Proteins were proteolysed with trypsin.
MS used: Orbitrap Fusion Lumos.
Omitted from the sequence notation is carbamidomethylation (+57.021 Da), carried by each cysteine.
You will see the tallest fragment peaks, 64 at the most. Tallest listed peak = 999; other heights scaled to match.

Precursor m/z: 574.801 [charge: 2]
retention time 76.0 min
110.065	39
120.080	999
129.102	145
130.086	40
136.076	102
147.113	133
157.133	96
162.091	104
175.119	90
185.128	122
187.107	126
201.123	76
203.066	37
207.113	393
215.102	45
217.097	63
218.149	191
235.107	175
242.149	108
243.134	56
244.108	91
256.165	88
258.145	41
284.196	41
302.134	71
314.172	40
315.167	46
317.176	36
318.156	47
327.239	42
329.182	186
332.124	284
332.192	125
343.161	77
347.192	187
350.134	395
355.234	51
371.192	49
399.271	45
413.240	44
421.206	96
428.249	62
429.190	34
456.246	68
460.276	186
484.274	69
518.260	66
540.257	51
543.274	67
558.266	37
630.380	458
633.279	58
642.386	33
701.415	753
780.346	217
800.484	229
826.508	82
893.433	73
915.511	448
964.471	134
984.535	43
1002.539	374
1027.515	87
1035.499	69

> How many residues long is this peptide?
Peptide length = 10 residues.

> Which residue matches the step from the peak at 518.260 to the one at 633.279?
Observed 115.019, residue mass 115.027, matched to aspartate (D).

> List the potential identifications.
1. LAALFDDEVR [almost certain, 99%]

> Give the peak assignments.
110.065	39 ?
120.080	999 imm(F)
129.102	145 ?
130.086	40 ?
136.076	102 ?
147.113	133 ?
157.133	96 a(2)
162.091	104 ?
175.119	90 y(1)
185.128	122 b(2)
187.107	126 ?
201.123	76 ?
203.066	37 ?
207.113	393 ?
215.102	45 ?
217.097	63 ?
218.149	191 ?
235.107	175 ?
242.149	108 ?
243.134	56 ?
244.108	91 ?
256.165	88 b(3)
258.145	41 ?
284.196	41 ?
302.134	71 ?
314.172	40 ?
315.167	46 ?
317.176	36 ?
318.156	47 ?
327.239	42 ?
329.182	186 ?
332.124	284 ?
332.192	125 ?
343.161	77 ?
347.192	187 ?
350.134	395 ?
355.234	51 ?
371.192	49 ?
399.271	45 ?
413.240	44 ?
421.206	96 ?
428.249	62 ?
429.190	34 ?
456.246	68 ?
460.276	186 ?
484.274	69 ?
518.260	66 y(4)
540.257	51 ?
543.274	67 ?
558.266	37 ?
630.380	458 ?
633.279	58 y(5)
642.386	33 ?
701.415	753 ?
780.346	217 y(6)
800.484	229 ?
826.508	82 ?
893.433	73 y(7)
915.511	448 ?
964.471	134 y(8)
984.535	43 ?
1002.539	374 ?
1027.515	87 ?
1035.499	69 y(9)
Another precursor seems to contribute: FSDVAGLIEAK, 2+, precursor 575.31. Ions: y(1) (147.113) | y(2) (218.149) | b(2) (235.107) | y(3) (347.192) | b(3) (350.134) | y(4) (460.276) | y(6) (630.380) | y(7) (701.415) | y(8) (800.484) | y(9) (915.511) | y(10) (1002.539)